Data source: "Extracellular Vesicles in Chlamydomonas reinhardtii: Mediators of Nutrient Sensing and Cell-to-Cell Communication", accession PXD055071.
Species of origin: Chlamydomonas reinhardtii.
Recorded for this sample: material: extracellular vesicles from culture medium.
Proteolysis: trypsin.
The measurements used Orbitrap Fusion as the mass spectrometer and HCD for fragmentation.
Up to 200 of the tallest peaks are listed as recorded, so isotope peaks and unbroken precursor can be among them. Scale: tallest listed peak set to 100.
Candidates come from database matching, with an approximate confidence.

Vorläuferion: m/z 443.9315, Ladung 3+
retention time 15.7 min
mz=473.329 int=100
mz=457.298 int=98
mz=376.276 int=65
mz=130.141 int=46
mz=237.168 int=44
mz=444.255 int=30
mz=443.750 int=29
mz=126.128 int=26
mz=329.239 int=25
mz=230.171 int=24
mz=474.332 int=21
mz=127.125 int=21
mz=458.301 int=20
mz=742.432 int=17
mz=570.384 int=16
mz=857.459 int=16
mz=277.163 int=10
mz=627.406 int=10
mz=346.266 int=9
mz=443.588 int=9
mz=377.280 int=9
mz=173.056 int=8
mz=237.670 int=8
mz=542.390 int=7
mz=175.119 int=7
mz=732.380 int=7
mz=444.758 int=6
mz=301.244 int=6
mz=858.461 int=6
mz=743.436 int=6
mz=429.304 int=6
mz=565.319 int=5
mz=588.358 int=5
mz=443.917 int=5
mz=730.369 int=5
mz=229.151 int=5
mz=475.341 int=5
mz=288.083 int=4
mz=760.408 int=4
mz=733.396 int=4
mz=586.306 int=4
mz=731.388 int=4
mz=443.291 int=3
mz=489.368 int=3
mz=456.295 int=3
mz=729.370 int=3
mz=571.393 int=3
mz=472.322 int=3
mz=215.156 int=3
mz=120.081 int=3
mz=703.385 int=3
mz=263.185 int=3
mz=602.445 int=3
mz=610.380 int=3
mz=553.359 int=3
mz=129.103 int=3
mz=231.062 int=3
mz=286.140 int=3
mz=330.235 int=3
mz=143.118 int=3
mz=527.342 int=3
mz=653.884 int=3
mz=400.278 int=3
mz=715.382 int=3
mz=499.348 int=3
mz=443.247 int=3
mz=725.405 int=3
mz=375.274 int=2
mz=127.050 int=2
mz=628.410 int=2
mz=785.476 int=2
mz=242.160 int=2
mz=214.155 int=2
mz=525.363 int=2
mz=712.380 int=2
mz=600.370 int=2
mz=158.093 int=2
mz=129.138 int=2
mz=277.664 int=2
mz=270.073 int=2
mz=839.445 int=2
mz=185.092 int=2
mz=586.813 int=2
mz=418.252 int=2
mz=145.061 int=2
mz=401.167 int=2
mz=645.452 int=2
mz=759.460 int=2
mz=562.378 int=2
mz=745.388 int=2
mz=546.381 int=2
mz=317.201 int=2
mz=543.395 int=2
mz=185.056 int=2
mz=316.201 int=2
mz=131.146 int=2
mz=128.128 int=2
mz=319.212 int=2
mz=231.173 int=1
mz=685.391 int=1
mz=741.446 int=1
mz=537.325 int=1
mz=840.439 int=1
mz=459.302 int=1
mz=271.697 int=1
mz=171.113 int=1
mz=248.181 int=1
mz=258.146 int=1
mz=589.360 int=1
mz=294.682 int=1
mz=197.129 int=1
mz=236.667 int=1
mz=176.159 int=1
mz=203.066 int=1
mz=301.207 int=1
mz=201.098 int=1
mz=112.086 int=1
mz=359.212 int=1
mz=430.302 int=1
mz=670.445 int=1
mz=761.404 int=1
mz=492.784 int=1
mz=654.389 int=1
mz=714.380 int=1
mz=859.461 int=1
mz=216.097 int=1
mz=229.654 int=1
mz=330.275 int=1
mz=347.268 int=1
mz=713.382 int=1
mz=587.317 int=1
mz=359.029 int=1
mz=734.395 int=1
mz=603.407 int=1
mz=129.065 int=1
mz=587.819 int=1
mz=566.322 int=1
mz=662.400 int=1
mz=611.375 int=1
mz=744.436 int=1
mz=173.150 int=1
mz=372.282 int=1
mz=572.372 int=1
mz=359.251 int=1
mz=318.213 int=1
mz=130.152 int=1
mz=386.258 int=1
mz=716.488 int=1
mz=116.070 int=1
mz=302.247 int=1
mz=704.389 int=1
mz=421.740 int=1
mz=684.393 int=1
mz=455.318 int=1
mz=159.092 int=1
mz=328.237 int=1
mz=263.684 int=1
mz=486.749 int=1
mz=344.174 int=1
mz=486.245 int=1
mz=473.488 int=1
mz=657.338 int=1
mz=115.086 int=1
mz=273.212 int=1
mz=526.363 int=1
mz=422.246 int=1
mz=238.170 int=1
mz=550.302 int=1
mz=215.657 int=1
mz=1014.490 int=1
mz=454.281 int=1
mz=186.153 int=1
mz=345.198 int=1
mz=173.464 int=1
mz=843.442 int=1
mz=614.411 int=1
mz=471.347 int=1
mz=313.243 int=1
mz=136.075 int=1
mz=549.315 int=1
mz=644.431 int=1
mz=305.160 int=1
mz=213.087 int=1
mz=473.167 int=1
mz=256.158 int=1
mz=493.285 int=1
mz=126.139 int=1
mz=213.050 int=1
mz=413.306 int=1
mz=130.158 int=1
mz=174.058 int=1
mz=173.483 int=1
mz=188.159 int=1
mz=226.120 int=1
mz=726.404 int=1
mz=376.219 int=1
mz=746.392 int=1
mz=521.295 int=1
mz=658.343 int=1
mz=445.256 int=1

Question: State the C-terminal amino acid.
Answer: K, that is, lysine.

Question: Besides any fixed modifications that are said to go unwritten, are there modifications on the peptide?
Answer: Yes. Mods: a TMT 6/10/11-plex tag on the N-terminus and a TMT 6/10/11-plex tag on K8.

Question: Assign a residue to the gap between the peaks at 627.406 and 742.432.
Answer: The gap is 115.026, which matches aspartate (D), residue mass 115.027.

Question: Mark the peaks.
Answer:
ion	m/z
y(1)	376.276
y(2)	473.329
y(2)++	237.168
y(3)	588.358
y(3)++	294.682
y(4)	703.385
y(5)	760.408
b(1)	329.239
b(2)	457.298
b(3)	570.384
b(4)	627.406
b(5)	742.432
b(6)	857.459
y(1)-NH3	359.251
y(2)-H2O	455.318
b(3)-NH3	553.359
b(4)-NH3	610.380
b(5)-NH3	725.405
b(6)-H2O	839.445
a(1)	301.244
a(2)	429.304
a(3)	542.390
internal IG-CO	143.118
internal GD-CO	145.061
internal IG	171.113
internal GD	173.056
internal DP-CO	185.092
internal DD-CO	203.066
internal DP	213.087
internal DD	231.062
internal IGD	286.140
internal GDD	288.083
internal IGDD	401.167
intact tag	230.171
reporter	126.128
reporter	127.125
reporter	128.128
reporter	129.138
reporter	130.141
reporter	131.146
intact tag iso1	231.173
y(2)++ iso1	237.670
y(2)++ iso2	238.170
a(1) iso1	302.247
y(1) iso1	377.280
b(2) iso1	458.301
b(2) iso2	459.302
y(2) iso1	474.332
y(2) iso2	475.341
a(3) iso1	543.395
y(3) iso1	589.360
b(4) iso1	628.410
y(4) iso1	704.389
b(5)-NH3 iso1	726.404
b(5) iso1	743.436
b(5) iso2	744.436
b(6) iso1	858.461
b(6) iso2	859.461

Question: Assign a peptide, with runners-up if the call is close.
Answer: (tmt)-VQIGDDPK(tmt)
Probability: 99%
Competing matches: n/a

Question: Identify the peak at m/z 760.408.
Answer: The peak at m/z 760.408 belongs to y(5), i.e. the last 5 residues (GDDPK), charge 1+.

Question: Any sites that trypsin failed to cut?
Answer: Zero.

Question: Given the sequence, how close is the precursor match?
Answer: The error is +1.6 ppm relative to the theoretical m/z of 443.9308.

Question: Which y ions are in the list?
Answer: y1, y2, y3, y4 and y5.